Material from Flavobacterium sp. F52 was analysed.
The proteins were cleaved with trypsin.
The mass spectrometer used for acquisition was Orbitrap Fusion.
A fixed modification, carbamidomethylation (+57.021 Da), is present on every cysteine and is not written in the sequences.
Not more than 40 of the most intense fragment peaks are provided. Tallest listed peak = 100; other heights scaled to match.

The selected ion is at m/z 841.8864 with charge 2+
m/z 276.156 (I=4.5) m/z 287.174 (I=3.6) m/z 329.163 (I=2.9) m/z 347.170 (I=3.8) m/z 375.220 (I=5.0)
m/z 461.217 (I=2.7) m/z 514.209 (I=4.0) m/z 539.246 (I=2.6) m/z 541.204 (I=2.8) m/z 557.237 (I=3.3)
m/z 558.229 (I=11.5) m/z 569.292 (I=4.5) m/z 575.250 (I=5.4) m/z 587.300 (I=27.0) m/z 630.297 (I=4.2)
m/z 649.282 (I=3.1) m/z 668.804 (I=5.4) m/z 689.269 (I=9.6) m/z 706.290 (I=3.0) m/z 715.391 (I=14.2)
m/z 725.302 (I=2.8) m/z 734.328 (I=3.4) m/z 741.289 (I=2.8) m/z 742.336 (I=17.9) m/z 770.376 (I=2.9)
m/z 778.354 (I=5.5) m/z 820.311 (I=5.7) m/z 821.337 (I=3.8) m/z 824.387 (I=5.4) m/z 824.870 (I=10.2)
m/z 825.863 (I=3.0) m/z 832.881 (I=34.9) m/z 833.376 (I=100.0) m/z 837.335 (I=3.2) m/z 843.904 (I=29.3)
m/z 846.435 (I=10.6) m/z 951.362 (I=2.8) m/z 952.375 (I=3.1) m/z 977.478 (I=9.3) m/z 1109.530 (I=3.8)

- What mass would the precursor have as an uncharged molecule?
  Using (m/z − 1.00728) × 2, the mass is 1681.758 Da.

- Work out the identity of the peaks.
  276.156 (y2) | 375.220 (y3) | 587.300 (y5) | 715.391 (y6) | 846.435 (y7) | 977.478 (y8) | 668.804 (y11++) | 742.336 (y12++) | 347.170 (b3) | 461.217 (b4) | 575.250 (b5) | 706.290 (b6) | 837.335 (b7) | 569.292 (y5-H2O) | 329.163 (b3-H2O) | 557.237 (b5-H2O) | 558.229 (b5-NH3) | 689.269 (b6-NH3) | 820.311 (b7-NH3) | 951.362 (b8-NH3) | 832.881 (parent-H2O++) | 833.376 (parent-NH3++)

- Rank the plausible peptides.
  1. QAFNNMMMKPDVEK: 0.99

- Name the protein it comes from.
  Alpha-D-xyloside xylohydrolase (SAMN02927916_1097, A0ABY0LD85, Flavobacterium anhuiense), residues 79 to 92; the same sequence is also encoded elsewhere (other genes: 2).

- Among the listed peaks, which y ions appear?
  y2, y3, y5, y6, y7, y8, y11 and y12.

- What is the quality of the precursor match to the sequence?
  Theory gives m/z 841.8886; the error is then -2.6 ppm.